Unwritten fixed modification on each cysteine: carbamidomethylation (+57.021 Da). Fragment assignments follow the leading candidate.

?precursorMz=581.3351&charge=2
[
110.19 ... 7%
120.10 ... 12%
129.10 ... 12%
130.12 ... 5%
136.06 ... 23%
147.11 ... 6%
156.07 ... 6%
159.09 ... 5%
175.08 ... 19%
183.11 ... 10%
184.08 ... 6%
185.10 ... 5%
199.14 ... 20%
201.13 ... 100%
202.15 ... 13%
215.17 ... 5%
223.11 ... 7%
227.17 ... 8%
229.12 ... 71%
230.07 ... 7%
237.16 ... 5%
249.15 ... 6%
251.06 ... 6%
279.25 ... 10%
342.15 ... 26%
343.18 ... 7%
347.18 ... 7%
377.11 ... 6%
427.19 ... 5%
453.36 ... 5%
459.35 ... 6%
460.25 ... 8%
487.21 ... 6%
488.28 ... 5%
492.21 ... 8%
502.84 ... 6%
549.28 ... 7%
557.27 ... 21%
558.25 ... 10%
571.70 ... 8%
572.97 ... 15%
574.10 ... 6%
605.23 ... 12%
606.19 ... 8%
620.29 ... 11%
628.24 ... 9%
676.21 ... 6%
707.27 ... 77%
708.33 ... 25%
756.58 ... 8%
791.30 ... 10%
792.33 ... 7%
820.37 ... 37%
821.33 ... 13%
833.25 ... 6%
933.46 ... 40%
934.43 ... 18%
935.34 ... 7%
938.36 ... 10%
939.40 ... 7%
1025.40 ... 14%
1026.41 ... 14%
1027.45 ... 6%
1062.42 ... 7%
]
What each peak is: 175.08 is y1 +R, 549.28 is y4 +NFI, 620.29 is y5 +A, 707.27 is y6 +S, 820.37 is y7 +I, 933.46 is y8 +L, 229.12 is b2 +VE, 342.15 is b3 +L, 201.13 is a2, 427.19 is a4, 120.10 is immonium F, 708.33 is y6 13C, 821.33 is y7 13C, 934.43 is y8 13C
Candidates, best first:
  VELISANFIR | 99%
Modified residues: none; Formula: C53H88N14O15; Precursor mass error: +0.2 ppm; Intensity explained: 52%; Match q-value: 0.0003; Measured neutral mass: 1160.656 Da

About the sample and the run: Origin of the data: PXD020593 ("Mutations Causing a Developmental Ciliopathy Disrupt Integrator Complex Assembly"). Organisms in this study: Drosophila melanogaster and Homo sapiens. Sample details: strain: S2. Proteins were cut into peptides with trypsin. The instrument in this experiment was Orbitrap Fusion. Fragments were measured at unit resolution, so match them within 0.5 m/z.